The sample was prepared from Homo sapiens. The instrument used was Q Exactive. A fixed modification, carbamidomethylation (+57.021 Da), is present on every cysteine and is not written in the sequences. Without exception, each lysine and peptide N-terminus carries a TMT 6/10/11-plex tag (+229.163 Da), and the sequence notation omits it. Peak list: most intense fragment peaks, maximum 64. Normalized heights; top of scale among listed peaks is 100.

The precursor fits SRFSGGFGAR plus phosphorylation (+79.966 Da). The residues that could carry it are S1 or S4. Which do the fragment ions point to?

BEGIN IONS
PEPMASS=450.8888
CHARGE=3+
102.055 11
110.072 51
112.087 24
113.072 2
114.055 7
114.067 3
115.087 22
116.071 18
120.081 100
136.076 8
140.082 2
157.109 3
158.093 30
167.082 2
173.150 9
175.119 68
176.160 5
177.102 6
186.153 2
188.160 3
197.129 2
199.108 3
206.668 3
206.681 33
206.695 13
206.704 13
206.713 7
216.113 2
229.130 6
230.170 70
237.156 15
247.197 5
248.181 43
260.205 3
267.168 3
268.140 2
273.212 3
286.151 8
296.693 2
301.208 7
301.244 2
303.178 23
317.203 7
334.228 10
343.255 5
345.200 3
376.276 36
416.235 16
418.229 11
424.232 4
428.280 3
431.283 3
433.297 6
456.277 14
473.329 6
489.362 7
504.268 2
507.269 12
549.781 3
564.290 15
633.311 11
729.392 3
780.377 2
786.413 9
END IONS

The ions b2++ at 237.156 and b1 at 317.203 fit S4 and not S1. site: S4 | peptide: SRFS[+79.9663]GGFGAR.

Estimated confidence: very high
Peak annotations: 112.087 [imm R-NH3], 120.081 [imm F], 157.109 [y1-H2O], 158.093 [y1-NH3], 175.119 [y1], 229.130 [y2-NH3], 230.170 [cleaved tag], 237.156 [b2++], 286.151 [y3-NH3], 303.178 [y3], 317.203 [b1], 345.200 [b4-H3PO4++], 418.229 [precursor-H3PO4+++], 456.277 [b2-NH3], 504.268 [b8-H3PO4++], 507.269 [y5], 564.290 [y6], 633.311 [y7-H3PO4], 780.377 [y8-H3PO4]